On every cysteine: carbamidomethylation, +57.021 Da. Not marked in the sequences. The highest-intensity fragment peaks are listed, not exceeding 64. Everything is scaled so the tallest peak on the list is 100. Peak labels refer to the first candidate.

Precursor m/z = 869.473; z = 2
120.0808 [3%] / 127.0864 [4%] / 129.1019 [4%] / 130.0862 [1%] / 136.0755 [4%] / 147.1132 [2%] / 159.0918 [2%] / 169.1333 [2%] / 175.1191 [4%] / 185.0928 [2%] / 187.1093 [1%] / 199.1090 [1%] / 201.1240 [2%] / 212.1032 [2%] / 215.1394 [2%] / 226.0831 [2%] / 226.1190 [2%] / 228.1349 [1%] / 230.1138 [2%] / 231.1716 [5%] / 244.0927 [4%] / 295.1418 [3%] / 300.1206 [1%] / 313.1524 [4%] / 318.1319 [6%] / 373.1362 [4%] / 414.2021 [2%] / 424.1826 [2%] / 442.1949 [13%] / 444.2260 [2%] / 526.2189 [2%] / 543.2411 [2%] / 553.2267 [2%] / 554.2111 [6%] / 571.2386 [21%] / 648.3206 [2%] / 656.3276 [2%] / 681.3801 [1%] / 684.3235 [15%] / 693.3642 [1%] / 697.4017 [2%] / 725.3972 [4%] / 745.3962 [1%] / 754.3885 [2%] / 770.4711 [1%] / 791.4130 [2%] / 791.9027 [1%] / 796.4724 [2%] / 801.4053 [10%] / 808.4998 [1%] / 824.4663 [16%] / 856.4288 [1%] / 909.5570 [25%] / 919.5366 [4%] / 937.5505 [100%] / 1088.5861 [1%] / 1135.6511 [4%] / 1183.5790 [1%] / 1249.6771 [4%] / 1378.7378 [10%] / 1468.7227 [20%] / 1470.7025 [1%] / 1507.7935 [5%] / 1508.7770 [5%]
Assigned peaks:
  199.1090 int. PT
  226.0831 int. NE-H2O
  231.1716 y2
  244.0927 int. NE
  295.1418 int. PTN-H2O
  313.1524 int. PTN
  373.1362 int. NEE
  442.1949 int. PTNE
  444.2260 b4
  571.2386 int. PTNEE
  684.3235 int. PTNEEL
  697.4017 a7
  725.3972 b7
  745.3962 b14-H2O++
  754.3885 b14++
  796.4724 a8
  801.4053 y7
  824.4663 b8
  909.5570 a9
  919.5366 b9-H2O
  937.5505 b9
  1135.6511 b11
  1378.7378 b13
  1507.7935 b14
Putative IDs:
* EGTRPALVIPTNEELV	low, 50%
* EGTRPAIVIPTNEELV	low, 50%
Leucine and isoleucine cannot be told apart here.

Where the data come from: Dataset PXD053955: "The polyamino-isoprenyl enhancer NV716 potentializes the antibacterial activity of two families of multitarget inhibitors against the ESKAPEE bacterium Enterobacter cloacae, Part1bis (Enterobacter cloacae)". The sample derives from Enterobacter cloacae. Recorded for this sample: strain: ATCC 23355; material: cell lysate; extract: streptavidin enrichment of click-labelled proteins. The protease here was trypsin. Note that the instrument was Q Exactive Plus. The software merged each recognised isotope cluster into one peak at charge 1.